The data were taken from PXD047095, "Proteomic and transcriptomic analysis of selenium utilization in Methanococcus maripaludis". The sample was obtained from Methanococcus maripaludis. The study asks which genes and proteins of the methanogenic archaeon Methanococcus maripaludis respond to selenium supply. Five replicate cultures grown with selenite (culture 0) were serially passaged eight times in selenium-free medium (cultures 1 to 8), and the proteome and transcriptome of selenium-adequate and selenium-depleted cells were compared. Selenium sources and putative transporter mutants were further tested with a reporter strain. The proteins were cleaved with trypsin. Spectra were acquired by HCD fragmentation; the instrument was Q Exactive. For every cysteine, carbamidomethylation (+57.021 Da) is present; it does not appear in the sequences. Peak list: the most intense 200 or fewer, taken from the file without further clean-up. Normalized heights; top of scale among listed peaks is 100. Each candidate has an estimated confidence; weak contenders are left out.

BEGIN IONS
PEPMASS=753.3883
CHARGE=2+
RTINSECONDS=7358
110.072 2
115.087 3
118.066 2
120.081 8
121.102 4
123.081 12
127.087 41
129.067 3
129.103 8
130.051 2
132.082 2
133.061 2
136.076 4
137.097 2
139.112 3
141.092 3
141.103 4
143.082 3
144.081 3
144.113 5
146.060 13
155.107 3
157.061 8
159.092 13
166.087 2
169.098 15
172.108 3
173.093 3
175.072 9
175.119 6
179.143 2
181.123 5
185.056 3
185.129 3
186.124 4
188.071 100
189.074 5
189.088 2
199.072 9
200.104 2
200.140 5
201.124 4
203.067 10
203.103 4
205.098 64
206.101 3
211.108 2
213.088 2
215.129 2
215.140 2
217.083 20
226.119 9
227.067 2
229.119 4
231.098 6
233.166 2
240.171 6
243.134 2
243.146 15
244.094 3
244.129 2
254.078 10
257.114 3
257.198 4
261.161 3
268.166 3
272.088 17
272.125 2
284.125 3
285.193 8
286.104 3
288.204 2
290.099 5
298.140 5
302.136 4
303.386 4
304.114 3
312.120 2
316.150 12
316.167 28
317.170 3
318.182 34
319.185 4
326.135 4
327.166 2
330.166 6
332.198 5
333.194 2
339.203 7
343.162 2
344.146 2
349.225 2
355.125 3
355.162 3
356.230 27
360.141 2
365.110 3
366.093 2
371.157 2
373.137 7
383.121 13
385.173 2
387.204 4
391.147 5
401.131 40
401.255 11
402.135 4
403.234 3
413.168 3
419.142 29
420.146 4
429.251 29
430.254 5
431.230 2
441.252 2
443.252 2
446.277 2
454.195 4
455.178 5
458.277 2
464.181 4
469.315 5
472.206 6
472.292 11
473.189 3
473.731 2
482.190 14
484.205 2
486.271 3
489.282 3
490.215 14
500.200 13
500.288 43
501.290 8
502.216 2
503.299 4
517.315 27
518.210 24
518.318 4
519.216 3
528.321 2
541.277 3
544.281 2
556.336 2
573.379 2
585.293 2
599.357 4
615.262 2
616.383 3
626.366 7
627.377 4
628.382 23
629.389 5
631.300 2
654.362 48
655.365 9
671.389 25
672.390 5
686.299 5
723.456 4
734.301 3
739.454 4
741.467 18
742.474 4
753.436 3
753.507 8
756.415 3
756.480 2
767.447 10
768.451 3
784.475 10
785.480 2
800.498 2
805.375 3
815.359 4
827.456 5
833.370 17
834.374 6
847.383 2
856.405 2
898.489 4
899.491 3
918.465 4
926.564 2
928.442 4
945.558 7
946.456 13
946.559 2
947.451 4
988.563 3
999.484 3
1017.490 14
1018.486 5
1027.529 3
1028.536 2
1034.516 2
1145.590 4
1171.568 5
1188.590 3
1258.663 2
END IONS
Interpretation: DSSEVPAFLAK(+43.01)IW
Reliability: highly likely
Runners-up: none found
Calculated mass: 1504.7562 Da
Matched intensity: 42%
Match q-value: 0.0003
Observed mass: 1504.762 Da
Fragment ions: 120.081 immonium F | 159.092 immonium W | 175.072 a2 | 185.056 b2-H2O | 203.067 b2 | 205.098 y1 | 206.101 y1 13C | 268.166 internal VPA | 272.088 b3-H2O | 286.104 internal SSE-H2O | 290.099 b3 | 298.140 internal SEV-H2O | 304.114 internal SSE | 316.150 internal SEV | 316.167 internal PAF | 317.170 internal PAF 13C | 318.182 y2 | 319.185 y2 13C | 332.198 internal AFL | 356.230 internal LAK(+43.01) | 391.147 a4 | 401.131 b4-H2O | 402.135 b4-H2O 13C | 403.234 internal AFLA | 419.142 b4 | 420.146 b4 13C | 429.251 internal PAFL | 430.254 internal PAFL 13C | 469.315 internal LAK(+43.01)I | 486.271 y8-NH3(2+) | 489.282 y3 | 490.215 a5 | 500.200 b5-H2O | 500.288 internal PAFLA | 501.290 internal PAFLA 13C | 503.299 internal FLAK(+43.01) | 518.210 b5 | 519.216 b5 13C | 615.262 b6 | 671.389 internal PAFLAK(+43.01) | 672.390 internal PAFLAK(+43.01) 13C | 686.299 b7 | 805.375 a8 | 815.359 b8-H2O | 833.370 b8 | 834.374 b8 13C | 918.465 a9 | 928.442 b9-H2O | 946.456 b9 | 947.451 b9 13C | 988.563 y8 | 999.484 b10-H2O | 1017.490 b10 | 1018.486 b10 13C | 1171.568 b11-NH3 | 1188.590 b11